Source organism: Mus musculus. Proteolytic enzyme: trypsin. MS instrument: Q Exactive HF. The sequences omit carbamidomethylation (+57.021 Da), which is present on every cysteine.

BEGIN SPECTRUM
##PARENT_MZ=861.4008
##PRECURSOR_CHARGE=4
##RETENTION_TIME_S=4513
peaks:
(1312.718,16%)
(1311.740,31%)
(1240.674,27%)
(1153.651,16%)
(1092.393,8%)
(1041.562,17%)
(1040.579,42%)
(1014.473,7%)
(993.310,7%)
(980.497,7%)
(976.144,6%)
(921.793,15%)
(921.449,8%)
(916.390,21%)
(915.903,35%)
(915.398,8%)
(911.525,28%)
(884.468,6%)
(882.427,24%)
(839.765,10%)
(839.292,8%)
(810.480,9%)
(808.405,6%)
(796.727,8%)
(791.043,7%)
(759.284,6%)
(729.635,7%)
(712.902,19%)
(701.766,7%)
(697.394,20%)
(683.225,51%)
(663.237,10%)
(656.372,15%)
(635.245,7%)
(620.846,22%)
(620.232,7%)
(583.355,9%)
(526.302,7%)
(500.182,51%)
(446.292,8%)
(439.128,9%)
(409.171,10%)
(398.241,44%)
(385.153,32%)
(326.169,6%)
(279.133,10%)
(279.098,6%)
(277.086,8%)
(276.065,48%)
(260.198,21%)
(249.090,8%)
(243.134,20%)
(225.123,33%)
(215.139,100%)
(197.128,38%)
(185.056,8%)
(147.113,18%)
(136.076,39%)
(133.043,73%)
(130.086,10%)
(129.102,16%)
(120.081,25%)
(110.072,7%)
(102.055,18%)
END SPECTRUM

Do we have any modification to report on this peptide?
Yes, as follows: oxidation on M10.

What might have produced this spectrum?
1. ELCDYFVEHM[Oxidation]GDYEDVLASLETLNHSVLK 0.99

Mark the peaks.
102.055	a1+
110.072	imm. H
120.081	imm. F
129.102	y1-H2O+
130.086	y1-NH3+
133.043	imm. C(cam)
136.076	imm. Y
147.113	y1+
215.139	a2+
225.123	b2-H2O+
243.134	b2+
260.198	y2+
276.065	CD internal
279.098	DY internal
385.153	b3-H2O+
439.128	CDY internal
446.292	y4+
500.182	b4-H2O+
583.355	y5+
620.846	y11++
656.372	y12++
663.237	b5-H2O+
697.394	y6+
712.902	y13++
810.480	y7+
884.468	y16++
911.525	y8+
921.449	y24+++
1040.579	y9+
1153.651	y10+
1240.674	y11+
1311.740	y12+

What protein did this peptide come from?
N-terminal EF-hand calcium-binding protein 2 (Necab2, Q91ZP9), residues 121 to 149.

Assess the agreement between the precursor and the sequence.
The calculated m/z comes out at 861.4009, for an error of -0.1 ppm.

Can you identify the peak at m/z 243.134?
At m/z 243.134: b2+, corresponding to the first 2 residues (EL), charge 1+.

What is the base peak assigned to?
The peak at m/z 215.139 belongs to a2+, i.e. the first 2 residues (EL), charge 1+, minus CO.